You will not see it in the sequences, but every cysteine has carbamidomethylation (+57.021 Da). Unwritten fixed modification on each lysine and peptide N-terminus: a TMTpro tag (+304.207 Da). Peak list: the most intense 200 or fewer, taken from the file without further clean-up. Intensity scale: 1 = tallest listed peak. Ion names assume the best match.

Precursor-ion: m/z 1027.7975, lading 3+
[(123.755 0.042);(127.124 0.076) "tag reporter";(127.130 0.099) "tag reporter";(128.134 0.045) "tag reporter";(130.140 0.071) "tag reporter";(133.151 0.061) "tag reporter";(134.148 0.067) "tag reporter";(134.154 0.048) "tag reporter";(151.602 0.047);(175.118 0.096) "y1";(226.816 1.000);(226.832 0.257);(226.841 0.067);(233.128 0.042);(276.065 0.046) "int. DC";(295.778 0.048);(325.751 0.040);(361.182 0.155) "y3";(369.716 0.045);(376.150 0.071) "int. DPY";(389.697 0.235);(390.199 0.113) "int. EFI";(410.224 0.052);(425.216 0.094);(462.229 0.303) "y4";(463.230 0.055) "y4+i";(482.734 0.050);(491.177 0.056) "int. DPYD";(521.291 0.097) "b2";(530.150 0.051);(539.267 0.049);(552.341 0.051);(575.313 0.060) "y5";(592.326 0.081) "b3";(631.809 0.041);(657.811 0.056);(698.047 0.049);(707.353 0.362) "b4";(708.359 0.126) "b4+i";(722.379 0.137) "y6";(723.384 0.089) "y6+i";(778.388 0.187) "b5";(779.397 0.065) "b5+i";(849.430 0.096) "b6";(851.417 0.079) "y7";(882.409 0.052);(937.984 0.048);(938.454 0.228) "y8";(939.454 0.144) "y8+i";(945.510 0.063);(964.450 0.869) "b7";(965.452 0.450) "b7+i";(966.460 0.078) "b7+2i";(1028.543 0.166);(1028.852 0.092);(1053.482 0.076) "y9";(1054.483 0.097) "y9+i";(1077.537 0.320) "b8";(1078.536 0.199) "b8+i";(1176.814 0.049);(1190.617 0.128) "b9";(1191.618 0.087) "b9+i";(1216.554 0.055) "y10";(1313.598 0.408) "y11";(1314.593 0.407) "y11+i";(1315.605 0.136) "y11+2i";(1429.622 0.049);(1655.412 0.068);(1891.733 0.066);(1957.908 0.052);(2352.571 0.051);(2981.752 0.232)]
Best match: TDADAADLITSDCDPYDSEFITGER (0.99)
Chemical formula: C123[13C]7H198N30[15N]2O52S | Monoisotopic mass: 3080.3729 Da | Precursor mass error: -0.7 ppm | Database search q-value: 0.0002 | Measured neutral mass: 3080.371 Da | Residues the ladder does not order: T1-D2, T10-D14, G23-E24

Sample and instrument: Digestion was done with trypsin. MS/MS acquired on Orbitrap Fusion Lumos.